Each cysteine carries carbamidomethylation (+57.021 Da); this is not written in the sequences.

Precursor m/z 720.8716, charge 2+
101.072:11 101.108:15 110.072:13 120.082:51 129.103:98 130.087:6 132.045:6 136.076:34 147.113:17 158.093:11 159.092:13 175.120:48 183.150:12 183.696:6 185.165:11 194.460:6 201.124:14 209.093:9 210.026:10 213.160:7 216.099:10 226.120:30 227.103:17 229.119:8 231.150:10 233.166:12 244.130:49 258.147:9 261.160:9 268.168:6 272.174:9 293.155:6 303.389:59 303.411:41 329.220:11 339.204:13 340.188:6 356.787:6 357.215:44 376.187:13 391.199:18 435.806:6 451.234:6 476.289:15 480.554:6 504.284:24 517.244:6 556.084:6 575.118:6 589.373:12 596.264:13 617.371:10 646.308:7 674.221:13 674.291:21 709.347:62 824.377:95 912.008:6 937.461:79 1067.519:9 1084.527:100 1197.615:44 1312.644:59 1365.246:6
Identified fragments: y1 (175.12), y4 (596.26), y5 (709.35), y6 (824.38), y7 (937.46), y8 (1084.53), y9 (1197.62), y10 (1312.64), b2 (244.13), b3 (357.22), b4 (504.28), b5 (617.37), y1-NH3 (158.09), b2-H2O (226.12), b2-NH3 (227.10), b3-H2O (339.20), b3-NH3 (340.19), a1 (101.11), a3 (329.22), a4 (476.29), a5 (589.37), DI-CO internal (201.12), DI internal (229.12), IF-CO internal (233.17), IF internal (261.16), DIF internal (376.19), immonium F (120.08)
Assignment: KDIFIDLNCFR
Confidence: high
Molecular formula: C65H101N17O18S
Theoretical neutral mass: 1439.7231 Da
Precursor error: +3.8 ppm
Share of listed intensity explained: 62%
Cleavages seen: 8 of 10
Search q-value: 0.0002
Source protein: Probable 2-oxoadipate dehydrogenase complex component E1 homolog (Oadh, Q9VA02)
Residues: 421-431
Measured neutral mass: 1439.729 Da
Order not fixed by the main ion series: N8-F10

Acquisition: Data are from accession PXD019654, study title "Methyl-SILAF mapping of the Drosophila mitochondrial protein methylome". The biological source of the sample is Drosophila melanogaster. Proteins were digested with trypsin. Fragmentation method: HCD.